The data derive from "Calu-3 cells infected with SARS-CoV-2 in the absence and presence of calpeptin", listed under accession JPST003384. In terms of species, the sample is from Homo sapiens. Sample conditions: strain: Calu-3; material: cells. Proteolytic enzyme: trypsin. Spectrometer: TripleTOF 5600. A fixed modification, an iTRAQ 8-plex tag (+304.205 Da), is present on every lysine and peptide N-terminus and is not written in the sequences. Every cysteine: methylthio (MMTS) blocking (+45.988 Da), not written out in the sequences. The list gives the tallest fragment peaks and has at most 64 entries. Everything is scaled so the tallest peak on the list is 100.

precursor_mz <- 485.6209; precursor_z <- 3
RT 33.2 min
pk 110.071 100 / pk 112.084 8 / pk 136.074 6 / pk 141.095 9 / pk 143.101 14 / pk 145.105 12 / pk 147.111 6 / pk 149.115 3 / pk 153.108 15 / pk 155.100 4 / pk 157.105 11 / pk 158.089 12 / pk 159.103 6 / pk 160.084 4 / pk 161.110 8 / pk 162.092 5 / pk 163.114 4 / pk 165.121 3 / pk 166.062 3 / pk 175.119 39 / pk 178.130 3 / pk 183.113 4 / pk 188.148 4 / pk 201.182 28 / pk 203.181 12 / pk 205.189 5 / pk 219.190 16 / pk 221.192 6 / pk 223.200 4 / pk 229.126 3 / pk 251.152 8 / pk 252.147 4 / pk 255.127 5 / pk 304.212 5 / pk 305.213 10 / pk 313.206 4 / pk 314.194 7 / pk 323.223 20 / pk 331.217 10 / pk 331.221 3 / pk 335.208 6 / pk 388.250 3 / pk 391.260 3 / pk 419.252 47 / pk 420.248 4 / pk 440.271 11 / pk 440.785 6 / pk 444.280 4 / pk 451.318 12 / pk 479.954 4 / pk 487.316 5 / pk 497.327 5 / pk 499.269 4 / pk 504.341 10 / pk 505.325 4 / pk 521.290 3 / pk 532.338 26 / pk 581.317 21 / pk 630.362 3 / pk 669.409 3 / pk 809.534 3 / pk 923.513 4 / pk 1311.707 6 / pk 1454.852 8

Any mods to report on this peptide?
No reportable modification.

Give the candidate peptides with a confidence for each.
1. NIHLNLDRR	very likely

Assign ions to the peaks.
175.119 is y1, 331.221 is y2, 923.513 is y7, 419.252 is b1, 532.338 is b2, 669.409 is b3, 335.208 is b3++, 313.206 is y2-H2O, 314.194 is y2-NH3, 391.260 is a1, 504.341 is a2, 479.954 is prec-NH3+++, 1454.852 is prec, 110.071 is immonium H, 305.213 is whole tag

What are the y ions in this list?
y1, y2 and y7.